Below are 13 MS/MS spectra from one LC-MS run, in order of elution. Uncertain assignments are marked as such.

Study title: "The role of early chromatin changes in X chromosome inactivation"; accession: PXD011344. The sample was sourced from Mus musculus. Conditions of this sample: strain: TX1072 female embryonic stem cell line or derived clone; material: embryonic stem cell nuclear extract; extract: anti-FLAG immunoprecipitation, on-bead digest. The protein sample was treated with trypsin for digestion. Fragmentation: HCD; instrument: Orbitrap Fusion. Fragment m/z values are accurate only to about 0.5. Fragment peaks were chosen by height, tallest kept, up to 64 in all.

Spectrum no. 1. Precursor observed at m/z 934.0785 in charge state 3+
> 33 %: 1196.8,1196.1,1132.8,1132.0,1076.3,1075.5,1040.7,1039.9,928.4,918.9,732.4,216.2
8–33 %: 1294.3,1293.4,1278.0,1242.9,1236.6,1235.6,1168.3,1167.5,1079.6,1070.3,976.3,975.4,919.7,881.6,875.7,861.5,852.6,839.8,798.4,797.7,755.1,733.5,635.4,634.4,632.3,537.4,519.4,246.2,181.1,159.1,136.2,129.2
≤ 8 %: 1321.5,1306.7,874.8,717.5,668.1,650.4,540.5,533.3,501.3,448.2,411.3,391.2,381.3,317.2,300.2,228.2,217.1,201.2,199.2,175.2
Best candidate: SQTDTEGNVTAESSSAGVSMEPSHYTK
Match probability: 90%
Formula: C113H178N32O49S | Share of listed intensity explained: 28% | Bond coverage: 10 of 26
Ion assignments:
m/z 411.3: y3
m/z 732.4: y6
m/z 861.5: y7
m/z 1079.6: y9
m/z 540.5: y9²⁺
m/z 1235.6: y11
m/z 1306.7: y12
m/z 1070.3: y21²⁺
m/z 1242.9: y24²⁺
m/z 1293.4: y25²⁺
m/z 216.2: b2
m/z 317.2: b3
m/z 159.1: b3²⁺
m/z 533.3: b5
m/z 129.2: y1-H2O
m/z 875.7: y17-H2O²⁺
m/z 199.2: b2-NH3
m/z 300.2: b3-NH3
m/z 852.6: b18-H2O²⁺
m/z 928.4: p-H2O³⁺
m/z 136.2: Imm-Y
m/z 733.5: y6 isotope
m/z 1236.6: y11 isotope

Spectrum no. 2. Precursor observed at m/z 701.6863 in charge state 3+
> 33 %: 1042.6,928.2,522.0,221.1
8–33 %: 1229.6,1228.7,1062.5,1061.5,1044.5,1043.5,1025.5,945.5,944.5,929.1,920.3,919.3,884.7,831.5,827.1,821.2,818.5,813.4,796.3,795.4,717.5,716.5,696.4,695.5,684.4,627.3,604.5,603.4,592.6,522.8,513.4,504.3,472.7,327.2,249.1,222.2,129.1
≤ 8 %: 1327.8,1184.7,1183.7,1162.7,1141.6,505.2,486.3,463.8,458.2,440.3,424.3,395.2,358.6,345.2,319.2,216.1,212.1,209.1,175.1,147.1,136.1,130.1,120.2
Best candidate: TFSDSTHVSVPNDIVGKGDK
Match probability: 99%
Formula: C90H143N25O33 | Share of listed intensity explained: 58% | Bond coverage: 14 of 19
Ion assignments:
m/z 147.1: y1
m/z 319.2: y3
m/z 504.3: y5
m/z 603.4: y6
m/z 716.5: y7
m/z 831.5: y8
m/z 945.5: y9
m/z 1042.6: y10
m/z 522.0: y10²⁺
m/z 1141.6: y11
m/z 1228.7: y12
m/z 1327.8: y13
m/z 827.1: y16²⁺
m/z 884.7: y17²⁺
m/z 928.2: y18²⁺
m/z 249.1: b2
m/z 1061.5: b10
m/z 129.1: y1-H2O
m/z 486.3: y5-H2O
m/z 813.4: y8-H2O
m/z 1025.5: y10-NH3
m/z 944.5: b9-H2O
m/z 221.1: a2
m/z 120.2: Imm-F
m/z 505.2: y5 isotope
m/z 604.5: y6 isotope
m/z 1062.5: b10 isotope
m/z 1229.6: y12 isotope

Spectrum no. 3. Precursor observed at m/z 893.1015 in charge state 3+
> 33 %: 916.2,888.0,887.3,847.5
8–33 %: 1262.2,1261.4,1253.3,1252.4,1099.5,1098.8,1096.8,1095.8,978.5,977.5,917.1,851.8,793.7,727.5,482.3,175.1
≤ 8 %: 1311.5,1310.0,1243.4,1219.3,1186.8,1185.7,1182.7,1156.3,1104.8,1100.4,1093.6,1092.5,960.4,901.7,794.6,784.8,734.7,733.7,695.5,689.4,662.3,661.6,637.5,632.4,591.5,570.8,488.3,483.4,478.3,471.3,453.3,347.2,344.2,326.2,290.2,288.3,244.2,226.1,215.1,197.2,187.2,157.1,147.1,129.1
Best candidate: RPIDSYDLPKREDDTSGMLPTDR
Match probability: 99%
Formula: C112H181N33O41S | Share of listed intensity explained: 58% | Bond coverage: 10 of 22
Ion assignments:
m/z 175.1: y1
m/z 290.2: y2
m/z 488.3: y4
m/z 977.5: y9
m/z 1092.5: y10
m/z 916.2: y16²⁺
m/z 1098.8: y19²⁺
m/z 1156.3: y20²⁺
m/z 1261.4: y22²⁺
m/z 482.3: b4
m/z 847.5: b7
m/z 1185.7: b10
m/z 793.7: b13²⁺
m/z 1095.8: b19²⁺
m/z 1252.4: b22²⁺
m/z 157.1: y1-H2O
m/z 471.3: y4-NH3
m/z 129.1: a1
m/z 226.1: a2
m/z 887.3: p-H2O³⁺
m/z 483.4: b4 isotope
m/z 978.5: y9 isotope
m/z 1186.8: b10 isotope

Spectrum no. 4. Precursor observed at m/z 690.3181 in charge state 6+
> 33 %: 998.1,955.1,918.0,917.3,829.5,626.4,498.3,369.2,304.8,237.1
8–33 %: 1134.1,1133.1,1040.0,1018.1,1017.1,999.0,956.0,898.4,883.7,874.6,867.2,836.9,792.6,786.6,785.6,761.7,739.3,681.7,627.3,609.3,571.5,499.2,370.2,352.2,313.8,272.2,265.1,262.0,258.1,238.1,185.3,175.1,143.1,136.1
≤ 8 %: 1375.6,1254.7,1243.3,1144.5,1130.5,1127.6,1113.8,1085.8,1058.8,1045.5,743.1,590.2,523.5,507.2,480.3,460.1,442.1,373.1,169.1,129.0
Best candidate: TYLQQHEETPASHEKEGYHQLNAGIEGCCSGIQEPPR
Match probability: 99%
Formula: C175H266N52O61S2 | Share of listed intensity explained: 69% | Bond coverage: 17 of 36
Ion assignments:
m/z 175.1: y1
m/z 272.2: y2
m/z 369.2: y3
m/z 185.3: y3²⁺
m/z 498.3: y4
m/z 626.4: y5
m/z 313.8: y5²⁺
m/z 739.3: y6
m/z 883.7: y8
m/z 829.5: y23³⁺
m/z 918.0: y25³⁺
m/z 265.1: b2
m/z 1130.5: b9
m/z 761.7: b13²⁺
m/z 874.6: b22³⁺
m/z 898.4: b23³⁺
m/z 917.3: b24³⁺
m/z 998.1: b26³⁺
m/z 1017.1: b27³⁺
m/z 352.2: y3-NH3
m/z 480.3: y4-H2O
m/z 609.3: y5-NH3
m/z 237.1: a2
m/z 955.1: b16²⁺ or b25³⁺
m/z 136.1: Imm-Y
m/z 370.2: y3 isotope
m/z 627.3: y5 isotope

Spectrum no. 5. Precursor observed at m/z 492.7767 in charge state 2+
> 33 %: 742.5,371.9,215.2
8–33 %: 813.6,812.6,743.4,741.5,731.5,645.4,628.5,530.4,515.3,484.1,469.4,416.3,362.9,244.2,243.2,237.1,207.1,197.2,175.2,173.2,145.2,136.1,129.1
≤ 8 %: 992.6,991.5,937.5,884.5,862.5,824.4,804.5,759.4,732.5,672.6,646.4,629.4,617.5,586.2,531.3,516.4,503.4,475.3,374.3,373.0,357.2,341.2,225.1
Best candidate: ENIRDIPK
Match probability: 70%
Ion assignments:
m/z 628.5: y5
m/z 741.5: y6
m/z 129.1: y1-H2O
m/z 244.2: b2 or y2
m/z 484.1: p-H2O²⁺
m/z 629.4: y5 isotope

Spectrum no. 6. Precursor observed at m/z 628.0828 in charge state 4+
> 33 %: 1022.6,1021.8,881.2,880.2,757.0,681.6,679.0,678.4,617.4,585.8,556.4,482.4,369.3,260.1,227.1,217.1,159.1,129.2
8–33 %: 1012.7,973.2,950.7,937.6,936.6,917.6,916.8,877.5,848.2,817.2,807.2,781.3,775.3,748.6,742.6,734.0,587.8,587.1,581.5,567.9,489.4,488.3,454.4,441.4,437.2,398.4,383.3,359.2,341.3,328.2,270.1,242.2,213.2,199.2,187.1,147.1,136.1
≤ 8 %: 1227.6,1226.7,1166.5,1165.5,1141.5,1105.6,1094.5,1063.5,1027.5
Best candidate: KLPEPLFTNDKYADFIEANRK
Match probability: 99%
Formula: C115H177N29O34 | Share of listed intensity explained: 30% | Bond coverage: 10 of 20
Ion assignments:
m/z 147.1: y1
m/z 488.3: y4
m/z 617.4: y5
m/z 877.5: y7
m/z 1063.5: y9
m/z 1226.7: y10
m/z 916.8: y15²⁺
m/z 973.2: y16²⁺
m/z 1021.8: y17²⁺
m/z 681.6: y17³⁺
m/z 757.0: y19³⁺
m/z 242.2: b2
m/z 817.2: b14²⁺
m/z 129.2: y1-H2O
m/z 1012.7: y17-H2O²⁺ or a9
m/z 136.1: Imm-Y
m/z 1227.6: y10 isotope

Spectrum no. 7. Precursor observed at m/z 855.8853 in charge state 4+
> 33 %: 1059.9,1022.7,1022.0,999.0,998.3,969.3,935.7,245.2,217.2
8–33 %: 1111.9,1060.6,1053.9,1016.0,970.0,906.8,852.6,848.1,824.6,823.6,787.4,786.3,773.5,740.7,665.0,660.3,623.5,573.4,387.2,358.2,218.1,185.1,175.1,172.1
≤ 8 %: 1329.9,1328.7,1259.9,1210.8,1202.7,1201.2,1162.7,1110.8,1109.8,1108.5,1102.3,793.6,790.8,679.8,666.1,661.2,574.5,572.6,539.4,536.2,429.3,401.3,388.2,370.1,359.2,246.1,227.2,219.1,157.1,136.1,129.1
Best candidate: MLLASTSSDDFDRASYSGTSPSHSFISGEPDR
Match probability: 90%
Formula: C144H218N40O55S | Share of listed intensity explained: 57% | Bond coverage: 12 of 31
Ion assignments:
m/z 175.1: y1
m/z 387.2: y3
m/z 573.4: y5
m/z 660.3: y6
m/z 773.5: y7
m/z 1328.7: y12
m/z 665.0: y12²⁺
m/z 787.4: y15²⁺
m/z 906.8: y25³⁺
m/z 935.7: y26³⁺
m/z 998.3: y28³⁺
m/z 1022.0: y29³⁺
m/z 1059.9: y30³⁺
m/z 245.2: b2
m/z 358.2: b3
m/z 429.3: b4
m/z 157.1: y1-H2O
m/z 370.1: y3-NH3
m/z 227.2: b2-H2O
m/z 217.2: a2
m/z 401.3: a4
m/z 969.3: y27³⁺ or b28³⁺
m/z 136.1: Imm-Y
m/z 359.2: b3 isotope
m/z 574.5: y5 isotope
m/z 1329.9: y12 isotope

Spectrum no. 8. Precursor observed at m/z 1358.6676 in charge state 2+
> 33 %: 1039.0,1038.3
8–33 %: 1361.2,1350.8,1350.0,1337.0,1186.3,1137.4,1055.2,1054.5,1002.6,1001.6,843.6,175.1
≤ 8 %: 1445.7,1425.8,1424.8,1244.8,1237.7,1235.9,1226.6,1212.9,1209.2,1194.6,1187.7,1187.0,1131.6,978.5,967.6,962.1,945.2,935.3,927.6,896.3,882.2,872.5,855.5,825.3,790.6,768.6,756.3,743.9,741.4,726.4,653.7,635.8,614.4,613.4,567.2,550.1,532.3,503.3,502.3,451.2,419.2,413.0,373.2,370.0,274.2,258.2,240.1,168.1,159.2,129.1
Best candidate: TQPLSDGEVTSRSELDELQEEVVR
Match probability: 90%
Formula: C112H186N32O46 | Share of listed intensity explained: 41% | Bond coverage: 10 of 23
Ion assignments:
m/z 175.1: y1
m/z 274.2: y2
m/z 373.2: y3
m/z 502.3: y4
m/z 872.5: y7
m/z 1001.6: y8
m/z 1445.7: y12
m/z 945.2: y16²⁺
m/z 1038.3: y18²⁺
m/z 927.6: b9
m/z 613.4: y5-H2O
m/z 741.4: y6-H2O
m/z 855.5: y7-NH3
m/z 1350.0: p-H2O²⁺
m/z 1002.6: y8 isotope

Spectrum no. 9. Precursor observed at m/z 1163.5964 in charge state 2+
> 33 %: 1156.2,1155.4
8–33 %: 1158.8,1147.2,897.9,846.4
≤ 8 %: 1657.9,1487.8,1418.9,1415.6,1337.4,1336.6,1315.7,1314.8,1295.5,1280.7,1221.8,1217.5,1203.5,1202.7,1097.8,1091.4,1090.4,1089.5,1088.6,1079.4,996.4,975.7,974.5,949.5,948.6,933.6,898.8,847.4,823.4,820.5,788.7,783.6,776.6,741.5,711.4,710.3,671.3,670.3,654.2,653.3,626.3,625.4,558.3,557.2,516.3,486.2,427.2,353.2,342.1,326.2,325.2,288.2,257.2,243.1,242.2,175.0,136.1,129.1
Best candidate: QGAIYHGLATLLNQPSPMMQR
Match probability: 90%
Formula: C101H164N30O29S2 | Share of listed intensity explained: 40% | Bond coverage: 9 of 20
Ion assignments:
m/z 175.0: y1
m/z 846.4: y7
m/z 974.5: y8
m/z 1088.6: y9
m/z 1314.8: y11
m/z 1415.6: y12
m/z 897.9: y16²⁺
m/z 257.2: b3
m/z 670.3: b6
m/z 353.2: b4-NH3
m/z 516.3: b5-NH3
m/z 653.3: b6-NH3
m/z 710.3: b7-NH3
m/z 823.4: b8-NH3
m/z 1221.8: b12-NH3
m/z 342.1: a4
m/z 1155.4: p-NH3²⁺
m/z 136.1: Imm-Y
m/z 847.4: y7 isotope

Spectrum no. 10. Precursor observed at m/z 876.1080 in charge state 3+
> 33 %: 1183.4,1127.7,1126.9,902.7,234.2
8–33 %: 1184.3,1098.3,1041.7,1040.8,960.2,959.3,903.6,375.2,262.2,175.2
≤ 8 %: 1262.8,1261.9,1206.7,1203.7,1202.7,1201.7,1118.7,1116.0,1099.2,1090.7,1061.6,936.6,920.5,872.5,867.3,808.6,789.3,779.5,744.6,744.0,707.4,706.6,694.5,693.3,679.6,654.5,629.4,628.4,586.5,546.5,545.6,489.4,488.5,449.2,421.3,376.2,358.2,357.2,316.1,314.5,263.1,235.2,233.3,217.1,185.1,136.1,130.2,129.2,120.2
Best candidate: NFIGDYIGMEERPELQQFVGKR
Match probability: 99%
Formula: C117H180N32O35S | Share of listed intensity explained: 62% | Bond coverage: 11 of 21
Ion assignments:
m/z 175.2: y1
m/z 1201.7: y10
m/z 679.6: y11²⁺
m/z 744.0: y12²⁺
m/z 808.6: y13²⁺
m/z 902.7: y15²⁺
m/z 959.3: y16²⁺
m/z 1040.8: y17²⁺
m/z 1098.3: y18²⁺
m/z 1126.9: y19²⁺
m/z 1183.4: y20²⁺
m/z 789.3: y20³⁺
m/z 262.2: b2
m/z 375.2: b3
m/z 357.2: b3-H2O
m/z 234.2: a2
m/z 120.2: Imm-F
m/z 136.1: Imm-Y
m/z 376.2: b3 isotope
m/z 1202.7: y10 isotope

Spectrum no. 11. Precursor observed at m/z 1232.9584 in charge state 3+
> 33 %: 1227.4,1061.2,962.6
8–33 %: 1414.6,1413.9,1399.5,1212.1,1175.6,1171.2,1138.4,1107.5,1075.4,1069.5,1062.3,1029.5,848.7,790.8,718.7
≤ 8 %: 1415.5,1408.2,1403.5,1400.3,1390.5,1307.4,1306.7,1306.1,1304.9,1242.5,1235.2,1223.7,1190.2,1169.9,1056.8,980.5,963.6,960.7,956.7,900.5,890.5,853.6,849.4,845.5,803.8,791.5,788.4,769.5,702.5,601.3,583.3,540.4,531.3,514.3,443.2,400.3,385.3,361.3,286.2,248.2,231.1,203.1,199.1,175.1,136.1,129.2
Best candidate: ADVVESWIGEKENSLKTDDYGRDLSSVQTLLTK
Match probability: 90%
Formula: C160H258N42O58 | Share of listed intensity explained: 33% | Bond coverage: 15 of 32
Ion assignments:
m/z 248.2: y2
m/z 361.3: y3
m/z 790.8: y14²⁺
m/z 848.7: y15²⁺
m/z 956.7: y17²⁺
m/z 718.7: y19³⁺
m/z 1242.5: y22²⁺
m/z 1399.5: y25²⁺
m/z 1138.4: y30³⁺
m/z 1171.2: y31³⁺
m/z 286.2: b3
m/z 385.3: b4
m/z 514.3: b5
m/z 601.3: b6
m/z 900.5: b8
m/z 1304.9: b23²⁺
m/z 1075.4: b29³⁺
m/z 129.2: y1-H2O
m/z 231.1: y2-NH3
m/z 583.3: b6-H2O
m/z 1227.4: p-H2O³⁺
m/z 136.1: Imm-Y

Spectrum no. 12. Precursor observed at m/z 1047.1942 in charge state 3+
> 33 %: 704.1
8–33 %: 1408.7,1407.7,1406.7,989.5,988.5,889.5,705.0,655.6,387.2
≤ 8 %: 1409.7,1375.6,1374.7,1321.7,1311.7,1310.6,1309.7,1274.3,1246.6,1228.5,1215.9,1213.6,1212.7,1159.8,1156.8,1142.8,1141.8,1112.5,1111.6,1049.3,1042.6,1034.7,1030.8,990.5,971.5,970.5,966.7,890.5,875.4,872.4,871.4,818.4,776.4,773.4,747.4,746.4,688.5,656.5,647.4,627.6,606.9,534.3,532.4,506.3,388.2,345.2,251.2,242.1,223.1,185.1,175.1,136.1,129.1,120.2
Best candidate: VLSGSSSEAAVPSVCFLVPPPNQEAQEAVAR
Match probability: 90%
Formula: C136H219N37O46S | Share of listed intensity explained: 61% | Bond coverage: 9 of 30
Ion assignments:
m/z 175.1: y1
m/z 345.2: y3
m/z 1212.7: y11
m/z 606.9: y11²⁺
m/z 1309.7: y12
m/z 655.6: y12²⁺
m/z 1406.7: y13
m/z 704.1: y13²⁺
m/z 818.4: b9
m/z 889.5: b10
m/z 988.5: b11
m/z 1374.7: b15
m/z 871.4: b10-H2O
m/z 970.5: b11-H2O
m/z 120.2: Imm-F
m/z 890.5: b10 isotope
m/z 971.5: b11-H2O isotope
m/z 989.5: b11 isotope
m/z 1213.6: y11 isotope
m/z 1310.6: y12 isotope
m/z 1375.6: b15 isotope
m/z 1407.7: y13 isotope

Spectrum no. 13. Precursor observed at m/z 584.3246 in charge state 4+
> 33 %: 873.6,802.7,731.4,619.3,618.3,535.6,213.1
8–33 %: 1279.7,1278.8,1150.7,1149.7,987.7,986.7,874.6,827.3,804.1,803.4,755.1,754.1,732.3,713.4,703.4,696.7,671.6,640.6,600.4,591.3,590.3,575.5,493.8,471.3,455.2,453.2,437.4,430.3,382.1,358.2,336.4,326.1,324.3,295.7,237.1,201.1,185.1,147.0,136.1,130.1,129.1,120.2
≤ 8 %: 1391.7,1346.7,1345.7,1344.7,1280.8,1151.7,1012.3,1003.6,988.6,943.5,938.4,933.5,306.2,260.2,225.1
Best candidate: VHSFFIPDIEYLSDLKGLIK
Match probability: 99%
Formula: C112H172N24O30 | Share of listed intensity explained: 73% | Bond coverage: 15 of 19
Ion assignments:
m/z 147.0: y1
m/z 260.2: y2
m/z 430.3: y4
m/z 671.6: y6
m/z 336.4: y6²⁺
m/z 873.6: y8
m/z 437.4: y8²⁺
m/z 986.7: y9
m/z 493.8: y9²⁺
m/z 1149.7: y10
m/z 575.5: y10²⁺
m/z 1278.8: y11
m/z 1391.7: y12
m/z 696.7: y12²⁺
m/z 754.1: y13²⁺
m/z 802.7: y14²⁺
m/z 535.6: y14³⁺
m/z 237.1: b2
m/z 324.3: b3
m/z 471.3: b4
m/z 618.3: b5
m/z 943.5: b8
m/z 129.1: y1-H2O
m/z 306.2: b3-H2O
m/z 453.2: b4-H2O
m/z 600.4: b5-H2O
m/z 713.4: b6-H2O
m/z 590.3: a5
m/z 703.4: a6
m/z 731.4: b6 or b12²⁺
m/z 120.2: Imm-F
m/z 136.1: Imm-Y
m/z 619.3: b5 isotope
m/z 874.6: y8 isotope
m/z 987.7: y9 isotope
m/z 1150.7: y10 isotope
m/z 1279.7: y11 isotope